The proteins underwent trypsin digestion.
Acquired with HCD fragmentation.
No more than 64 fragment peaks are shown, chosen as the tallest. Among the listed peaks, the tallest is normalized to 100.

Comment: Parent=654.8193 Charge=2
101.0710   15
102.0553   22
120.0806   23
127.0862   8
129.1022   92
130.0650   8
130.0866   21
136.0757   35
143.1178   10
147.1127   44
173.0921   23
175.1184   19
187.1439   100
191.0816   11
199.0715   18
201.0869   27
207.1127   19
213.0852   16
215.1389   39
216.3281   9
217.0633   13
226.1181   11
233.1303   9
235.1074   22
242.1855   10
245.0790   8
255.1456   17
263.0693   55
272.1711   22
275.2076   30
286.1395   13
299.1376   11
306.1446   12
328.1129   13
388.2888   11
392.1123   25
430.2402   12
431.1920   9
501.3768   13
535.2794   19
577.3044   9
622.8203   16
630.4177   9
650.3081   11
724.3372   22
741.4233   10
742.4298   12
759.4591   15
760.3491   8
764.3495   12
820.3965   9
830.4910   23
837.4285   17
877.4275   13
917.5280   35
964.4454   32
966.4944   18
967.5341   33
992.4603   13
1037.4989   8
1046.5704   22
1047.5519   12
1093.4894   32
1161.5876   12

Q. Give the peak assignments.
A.
y1 +K: 147.1127
y2 +K: 275.2076
y3 +L: 388.2888
y4 +L: 501.3768
y5 +E: 630.4177
y6 +E: 759.4591
y7 +A: 830.4910
y8 +S: 917.5280
y9 +E: 1046.5704
y10 +D: 1161.5876
b2 +M(ox)D: 263.0693
b3 +E: 392.1123
y1-H2O: 129.1022
y1-NH3: 130.0866
y6-NH3: 742.4298
b2-CH4SO: 199.0715
b3-CH4SO: 328.1129
precursor-CH4SO^2: 622.8203
imm. E: 102.0553

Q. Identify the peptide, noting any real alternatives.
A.
  M(ox)DESAEELLKK [0.99]